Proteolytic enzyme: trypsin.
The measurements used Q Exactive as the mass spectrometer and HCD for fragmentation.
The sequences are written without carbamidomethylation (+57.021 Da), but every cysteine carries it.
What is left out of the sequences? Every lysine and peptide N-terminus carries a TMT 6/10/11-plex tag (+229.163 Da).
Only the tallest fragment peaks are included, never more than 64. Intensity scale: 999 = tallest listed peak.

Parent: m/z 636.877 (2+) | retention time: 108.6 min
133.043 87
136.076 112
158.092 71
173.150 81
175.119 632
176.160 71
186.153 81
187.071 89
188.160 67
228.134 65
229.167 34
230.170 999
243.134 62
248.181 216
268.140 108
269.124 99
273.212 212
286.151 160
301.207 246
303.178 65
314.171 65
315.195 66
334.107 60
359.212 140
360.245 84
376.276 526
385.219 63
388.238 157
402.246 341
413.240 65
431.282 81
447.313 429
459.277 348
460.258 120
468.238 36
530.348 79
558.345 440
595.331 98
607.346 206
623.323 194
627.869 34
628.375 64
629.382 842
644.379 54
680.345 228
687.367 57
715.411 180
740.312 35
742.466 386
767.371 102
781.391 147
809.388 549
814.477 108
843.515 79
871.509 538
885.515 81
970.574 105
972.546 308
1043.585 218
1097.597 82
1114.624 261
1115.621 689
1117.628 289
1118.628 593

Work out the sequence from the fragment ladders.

The precursor has m/z 636.877 and charge 2+, which gives a neutral mass of 1271.739 Da.

Stepping through the y ions from the C-terminus, beginning from water plus a proton (19.018):
y1 175.119: +156.101 = R
y2 303.178: +128.059 = Q
y3 402.246: +99.068 = V
y5 644.379: +242.133 = tentatively E + L/I, order unknown
y6 715.411: +71.032 = A
y7 814.477: +99.066 = V
y8 885.515: +71.038 = A
y9 972.546: +87.031 = S
Taking the last y ion from MH+ leaves 300.20 = A with the terminal +229.16

b ladder, read from the N-terminal end, beginning with a proton (1.007):
b1 301.207: +300.200 = A with the terminal +229.16
b2 388.238: +87.031 = S
b3 459.277: +71.039 = A
b4 558.345: +99.068 = V
b5 629.382: +71.037 = A
b6 742.466: +113.084 = L/I
b7 871.509: +129.043 = E
b8 970.574: +99.065 = V
Between the last b ion and the whole peptide (MH+ - H2O): 284.16 = tentatively Q + R, order unknown

The peptide assignment is ASAVALEVQR, for which the calculated mass is 1271.740 Da. The steps do not tell L from I, so the letters chosen there are not shown by the ladders.

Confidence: almost certain
Peaks accounted for: 158.09 y1-NH3; 175.12 y1; 228.13 int(VQ); 230.17 tag ion; 243.13 int(LE); 273.21 a1; 286.15 y2-NH3; 301.21 b1; 303.18 y2; 314.17 int(ALE); 360.25 a2; 385.22 y3-NH3; 388.24 b2; 402.25 y3; 413.24 int(VALE); 431.28 a3; 459.28 b3; 530.35 a4; 558.35 b4; 627.87 precursor-H2O²⁺; 629.38 b5; 644.38 y5; 715.41 y6; 742.47 b6; 814.48 y7; 843.52 a7; 871.51 b7; 885.52 y8; 970.57 b8; 972.55 y9